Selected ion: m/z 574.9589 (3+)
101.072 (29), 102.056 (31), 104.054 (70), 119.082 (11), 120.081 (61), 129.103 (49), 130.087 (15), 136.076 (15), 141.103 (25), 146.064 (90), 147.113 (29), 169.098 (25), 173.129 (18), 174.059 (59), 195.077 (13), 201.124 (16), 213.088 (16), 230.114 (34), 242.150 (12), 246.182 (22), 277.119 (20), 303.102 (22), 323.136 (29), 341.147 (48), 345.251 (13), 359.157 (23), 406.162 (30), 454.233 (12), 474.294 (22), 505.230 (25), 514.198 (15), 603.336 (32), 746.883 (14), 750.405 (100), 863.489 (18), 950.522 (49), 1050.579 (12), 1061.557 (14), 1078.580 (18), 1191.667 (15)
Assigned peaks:
  147.113 y1
  246.182 y2
  345.251 y3
  173.129 y3^2+
  474.294 y4
  603.336 y5
  750.405 y6
  863.489 y7
  950.522 y8
  1078.580 y9
  1191.667 y10
  174.059 b1
  303.102 b2
  129.103 y1-H2O
  130.087 y1-NH3
  1061.557 y9-NH3
  514.198 b4-H2O
  146.064 a1
  201.124 internal SI
  230.114 internal TQ
  242.150 internal QL
  277.119 internal FE
  341.147 internal ETQ-H2O
  359.157 internal ETQ
  406.162 internal FEE
  505.230 internal FEEV
  101.072 immonium Q
  102.056 immonium E
  104.054 immonium M
  120.081 immonium F
Candidates, best first:
- (+42.01)-METQLQSIFEEVVK 0.99
Mods: acetylation on the N-terminus
Formula: C76H123N17O26S
Precursor mass error: +0.2 ppm
Share of listed intensity explained: 85%
Cleavages seen: 12 of 13
Protein's organism: Homo sapiens

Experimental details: The biological source of the sample is Homo sapiens. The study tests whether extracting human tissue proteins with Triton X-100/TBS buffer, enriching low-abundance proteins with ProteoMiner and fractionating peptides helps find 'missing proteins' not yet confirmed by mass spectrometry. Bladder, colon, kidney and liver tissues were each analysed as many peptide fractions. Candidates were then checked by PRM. The sample: material: bladder tissue; method: LC-MS/MS, Q Exactive HF. Digest: trypsin. The experiment used HCD for fragmentation.